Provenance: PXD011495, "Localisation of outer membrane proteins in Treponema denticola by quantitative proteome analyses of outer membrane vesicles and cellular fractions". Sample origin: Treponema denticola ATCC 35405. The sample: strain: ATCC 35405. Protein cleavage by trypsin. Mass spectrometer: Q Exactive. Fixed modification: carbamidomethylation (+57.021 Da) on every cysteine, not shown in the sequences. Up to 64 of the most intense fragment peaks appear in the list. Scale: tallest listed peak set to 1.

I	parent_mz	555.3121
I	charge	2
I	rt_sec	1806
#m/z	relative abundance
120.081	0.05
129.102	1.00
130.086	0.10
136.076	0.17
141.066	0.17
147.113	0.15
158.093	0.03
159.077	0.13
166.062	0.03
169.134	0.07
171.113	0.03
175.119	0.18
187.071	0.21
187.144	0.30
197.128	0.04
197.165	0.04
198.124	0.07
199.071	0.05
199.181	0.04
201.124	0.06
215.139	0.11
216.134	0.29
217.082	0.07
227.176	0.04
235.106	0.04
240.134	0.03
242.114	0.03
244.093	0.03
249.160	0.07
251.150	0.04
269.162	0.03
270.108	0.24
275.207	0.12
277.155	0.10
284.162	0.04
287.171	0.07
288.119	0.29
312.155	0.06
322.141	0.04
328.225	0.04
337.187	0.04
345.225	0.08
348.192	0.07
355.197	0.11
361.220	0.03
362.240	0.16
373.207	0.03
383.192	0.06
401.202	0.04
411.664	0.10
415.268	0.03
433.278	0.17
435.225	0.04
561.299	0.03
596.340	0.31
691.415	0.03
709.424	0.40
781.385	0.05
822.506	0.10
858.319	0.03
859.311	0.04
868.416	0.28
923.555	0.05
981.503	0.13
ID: ADTILYASKK
How sure: secure, 99%
Other possibilities: n/a
Precursor mass error: -2.9 ppm | Cleavages seen: 8 of 9 | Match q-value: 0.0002 | Protein match: Lipoprotein (TDE_2390, Q73JM7) | Protein positions: 299-308 | Species: Treponema denticola | Observed mass: 1108.610 Da
Assigned peaks:
129.102  y1-H2O
130.086  y1-NH3
136.076  Y immonium
147.113  y1
159.077  a2
187.071  b2
269.162  internal ASK-H2O
270.108  b3-H2O
275.207  y2
287.171  internal ASK
288.119  b3
322.141  internal YAS
328.225  internal TIL
348.192  internal LYA
362.240  y3
373.207  a4
383.192  b4-H2O
401.202  b4
415.268  y4-H2O
433.278  y4
435.225  internal LYAS
596.340  y5
691.415  y6-H2O
709.424  y6
822.506  y7
923.555  y8
Further peaks fit a co-eluting peptide: KLSGYAESVR (2+, m/z 555.30): y1 175.119, y3 361.220, y5 561.299, y7 781.385, y8 868.416, y9 981.503